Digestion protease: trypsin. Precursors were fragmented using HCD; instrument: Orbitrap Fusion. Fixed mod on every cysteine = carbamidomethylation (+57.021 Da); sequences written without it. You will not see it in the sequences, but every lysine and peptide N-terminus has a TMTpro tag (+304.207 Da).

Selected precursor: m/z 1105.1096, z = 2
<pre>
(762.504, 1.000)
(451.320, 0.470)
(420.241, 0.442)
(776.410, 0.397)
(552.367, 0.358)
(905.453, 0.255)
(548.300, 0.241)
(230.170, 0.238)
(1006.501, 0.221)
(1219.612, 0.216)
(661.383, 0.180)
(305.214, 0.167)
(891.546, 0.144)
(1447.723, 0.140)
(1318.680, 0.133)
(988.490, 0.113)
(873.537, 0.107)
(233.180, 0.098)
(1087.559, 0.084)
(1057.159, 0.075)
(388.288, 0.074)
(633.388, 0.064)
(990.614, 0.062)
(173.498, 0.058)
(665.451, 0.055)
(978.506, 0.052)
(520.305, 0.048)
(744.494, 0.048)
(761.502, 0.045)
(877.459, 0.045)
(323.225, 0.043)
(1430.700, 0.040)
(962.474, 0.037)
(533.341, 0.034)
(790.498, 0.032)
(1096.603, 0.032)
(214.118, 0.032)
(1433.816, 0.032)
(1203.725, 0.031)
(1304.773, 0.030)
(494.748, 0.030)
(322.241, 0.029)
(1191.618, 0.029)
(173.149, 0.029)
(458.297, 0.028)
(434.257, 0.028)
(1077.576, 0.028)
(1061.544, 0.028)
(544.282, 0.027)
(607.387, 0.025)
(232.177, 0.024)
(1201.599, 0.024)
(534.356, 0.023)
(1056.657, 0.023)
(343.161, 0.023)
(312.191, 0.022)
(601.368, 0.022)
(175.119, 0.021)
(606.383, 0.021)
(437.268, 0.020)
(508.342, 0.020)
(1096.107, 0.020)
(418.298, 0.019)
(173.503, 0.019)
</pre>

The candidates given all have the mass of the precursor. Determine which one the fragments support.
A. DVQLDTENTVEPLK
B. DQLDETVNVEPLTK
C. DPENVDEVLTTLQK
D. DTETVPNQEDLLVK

Answer: B, DQLDETVNVEPLTK.

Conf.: 99%
Ions assigned: 762.50 -> y4; 451.32 -> y1; 420.24 -> b1; 776.41 -> b4; 552.37 -> y2; 905.45 -> b5; 548.30 -> b2; 1006.50 -> b6; 1219.61 -> b8; 661.38 -> b3; 305.21 -> intact tag; 891.55 -> y5; 1447.72 -> b10; 1318.68 -> b9; 988.49 -> b6-H2O; 873.54 -> y5-H2O; 1087.56 -> b7-H2O; 633.39 -> a3; 990.61 -> y6; 665.45 -> y3; 978.51 -> a6; 520.31 -> a2; 744.49 -> y4-H2O; 877.46 -> a5; 1430.70 -> b10-NH3; 1096.60 -> precursor-NH3++; 214.12 -> VN internal; 1433.82 -> y10; 1203.73 -> y8; 1304.77 -> y9; 1191.62 -> a8; 1201.60 -> b8-H2O; 534.36 -> y2-H2O; 343.16 -> NVE internal; 312.19 -> PLT internal; 1096.11 -> precursor-H2O++